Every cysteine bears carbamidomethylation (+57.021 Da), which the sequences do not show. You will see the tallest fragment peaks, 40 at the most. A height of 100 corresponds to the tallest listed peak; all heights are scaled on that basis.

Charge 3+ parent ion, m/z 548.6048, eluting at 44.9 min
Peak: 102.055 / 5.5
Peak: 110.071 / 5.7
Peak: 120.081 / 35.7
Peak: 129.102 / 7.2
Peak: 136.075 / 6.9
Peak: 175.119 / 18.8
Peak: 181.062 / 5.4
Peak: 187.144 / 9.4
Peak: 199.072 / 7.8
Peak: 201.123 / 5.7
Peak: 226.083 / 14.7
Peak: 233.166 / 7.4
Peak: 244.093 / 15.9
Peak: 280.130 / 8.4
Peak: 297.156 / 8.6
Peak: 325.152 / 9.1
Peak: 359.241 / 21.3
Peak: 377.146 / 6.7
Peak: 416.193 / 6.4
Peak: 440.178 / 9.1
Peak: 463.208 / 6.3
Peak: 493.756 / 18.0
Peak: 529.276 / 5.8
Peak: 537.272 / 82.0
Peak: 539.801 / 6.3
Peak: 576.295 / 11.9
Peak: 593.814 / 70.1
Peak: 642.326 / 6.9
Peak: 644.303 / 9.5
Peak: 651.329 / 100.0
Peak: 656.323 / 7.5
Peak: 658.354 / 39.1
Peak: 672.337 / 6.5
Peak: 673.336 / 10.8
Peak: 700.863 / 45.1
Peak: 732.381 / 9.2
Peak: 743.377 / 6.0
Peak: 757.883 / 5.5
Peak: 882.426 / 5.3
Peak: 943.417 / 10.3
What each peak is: 175.119 is y1 | 359.241 is y3 | 658.354 is y6 | 493.756 is y9^2 | 537.272 is y10^2 | 593.814 is y11^2 | 651.329 is y12^2 | 700.863 is y13^2 | 757.883 is y14^2 | 244.093 is b2 | 642.326 is y12-H2O^2 | 226.083 is b2-H2O | 325.152 is b3-H2O | 440.178 is b4-H2O | 102.055 is a1 | 201.123 is int LS | 416.193 is int SGRD
Plausible peptides: {"ENVDLSGRDPSDALR": 0.99}
Modifications: none | Calculated monoisotopic mass: 1642.7911 Da | Bonds covered: 9 of 14 | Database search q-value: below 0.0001 | Organism: Toxoplasma gondii | Measured neutral mass: 1642.793 Da | Residues the ladder does not order: G7-D9, P10-D12, A13-L14

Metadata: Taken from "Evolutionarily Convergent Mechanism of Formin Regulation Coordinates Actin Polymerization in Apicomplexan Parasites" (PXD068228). The sample comes from Toxoplasma gondii ME49. Recorded for this sample: strain: ME49; extract: in-gel tryptic digest. Proteins were cut into peptides with trypsin. The spectra were recorded on Orbitrap Eclipse.